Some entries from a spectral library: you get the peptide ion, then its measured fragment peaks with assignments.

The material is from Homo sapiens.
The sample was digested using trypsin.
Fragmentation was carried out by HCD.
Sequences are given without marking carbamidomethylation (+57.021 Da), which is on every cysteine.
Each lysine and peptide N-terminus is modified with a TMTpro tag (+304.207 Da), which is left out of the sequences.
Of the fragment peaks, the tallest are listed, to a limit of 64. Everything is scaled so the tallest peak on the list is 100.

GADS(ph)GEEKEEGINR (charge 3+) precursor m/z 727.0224
(158.092,2) y1-NH3+
(175.119,13) y1+
(227.839,5)
(227.847,2)
(230.170,7)
(232.177,2)
(233.180,3)
(255.109,2)
(272.135,6) y2-NH3+
(289.161,3) y2+
(305.214,4) tag ion
(362.235,3) b1+
(433.272,3) b2+
(459.266,15) y4+
(548.298,10) b3+
(570.297,2) y5-H2O+
(575.330,4) y7++
(588.308,10) y5+
(617.320,6) b4-H3PO4+
(639.851,4) y8++
(678.343,2)
(688.358,3)
(688.691,8)
(694.362,71) p-H3PO4+++
(694.696,100) p-H3PO4+++ isotope
(700.365,17)
(700.699,25)
(717.351,3) y6+
(721.019,2) p-H2O+++
(721.350,4) p-NH3+++
(732.883,8) y10++
(747.389,3) b9-H3PO4++
(767.393,5) y11-H3PO4++
(803.382,2) b6-H3PO4+
(811.907,2) b10-H3PO4++
(816.885,2)
(840.421,2) b11-H3PO4++
(925.455,2)
(926.457,3)
(932.424,2) b7-H3PO4+
(951.962,4)
(954.477,4)
(959.976,4)
(960.473,16)
(960.971,28)
(962.977,20)
(969.479,4)
(969.977,6)
(972.484,4)
(977.476,2)
(1009.463,2)
(1009.962,4)
(1012.969,3)
(1688.763,2)
(1741.787,2)
(1742.777,3)
(1755.811,2)
(1758.800,4)
(1759.801,5) b11-H2O+
(1766.823,4)
(1768.822,4)
(1770.831,5)
(1772.833,5)
(1788.842,2)
Chance of being right: 0.99

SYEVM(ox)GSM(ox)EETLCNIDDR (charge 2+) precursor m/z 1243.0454
(136.076,5) imm. Y
(138.055,71)
(144.065,8)
(145.050,5)
(158.092,3) y1-NH3+
(163.060,7)
(167.082,4)
(168.065,21)
(169.097,4)
(175.119,35) y1+
(181.254,3)
(186.076,16)
(204.086,39)
(213.087,5)
(227.844,27)
(230.170,6)
(241.082,4)
(272.172,4)
(274.092,10)
(290.146,27) y2+
(305.215,6) tag ion
(323.225,4)
(366.139,13)
(392.246,13) b1+
(405.173,3) y3+
(527.314,6) a2+
(555.309,5) b2+
(632.299,3) y5+
(656.356,6) a3+
(684.351,16) b3+
(755.426,10) a4+
(783.419,12) b4+
(792.327,4) y6+
(793.330,5)
(905.412,3) y7+
(906.416,5)
(931.458,3)
(1006.459,5) y8+
(1137.505,4)
(1174.583,3)
(1179.048,8)
(1180.049,87)
(1203.048,12)
(1211.045,7) p-CH4SO++
(1212.048,100)
(1235.042,9)
(1264.542,3) y10+
(1265.547,4) y10+ isotope
(1492.633,3)
(1493.635,4)
(1557.637,4)
(1575.679,3)
(1576.680,4)
(1639.684,3)
(1675.751,3) b12-H2O+
(1738.741,4)
(2184.967,4)
(2197.965,4)
(2199.961,5)
(2201.966,4)
(2248.971,3)
(2261.953,5)
(2265.951,4)
(2421.825,3)
Chance of being right: 0.99

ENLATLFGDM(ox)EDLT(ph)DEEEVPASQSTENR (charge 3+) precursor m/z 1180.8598
(120.081,7) imm. F
(138.055,2)
(141.102,4) int(PA-CO)
(158.092,3) y1-NH3+
(169.097,6) int(PA)
(175.119,10) y1+
(199.071,5)
(213.087,2)
(216.098,3) int(SQ)
(227.842,10)
(241.081,4) int(EE-H2O)
(245.076,2) int(ED)
(256.129,4) int(PAS)
(259.092,6) int(EE)
(272.135,3) y2-NH3+
(289.162,12) y2+
(305.214,3) tag ion
(320.091,3) int(GDM(ox))
(320.124,2) int(FGD)
(328.113,5)
(392.111,3) int(DM(ox)E)
(418.205,2) y3+
(434.256,10) b1+
(451.319,5)
(495.235,3) y9++
(498.182,2)
(519.250,3) y4+
(520.304,2) a2+
(548.299,15) b2+
(586.198,3)
(606.282,8) y5+
(633.388,7) a3+
(661.383,17) b3+
(711.226,2)
(732.419,26) b4+
(734.340,4) y6+
(789.440,3)
(805.471,2) a5+
(815.457,9) b5-H2O+
(821.372,10) y7+
(833.467,25) b5+
(892.410,4) y8+
(928.540,10) b6-H2O+
(946.551,18) b6+
(971.450,4) y9-H2O+
(972.440,5) y9-NH3+
(989.462,100) y9+
(1049.486,2)
(1088.531,8) y10+
(1089.532,10) y10+ isotope
(1093.619,17) b7+
(1114.507,3)
(1150.643,4) b8+
(1217.571,4) y11+
(1218.578,6)
(1263.443,2)
(1265.666,5) b9+
(1266.670,6) b9+ isotope
(1346.615,3) y12+
(1347.616,5) y12+ isotope
(1476.661,4)
(1542.747,3)
(1657.779,3)
(1674.732,3)
Chance of being right: 0.99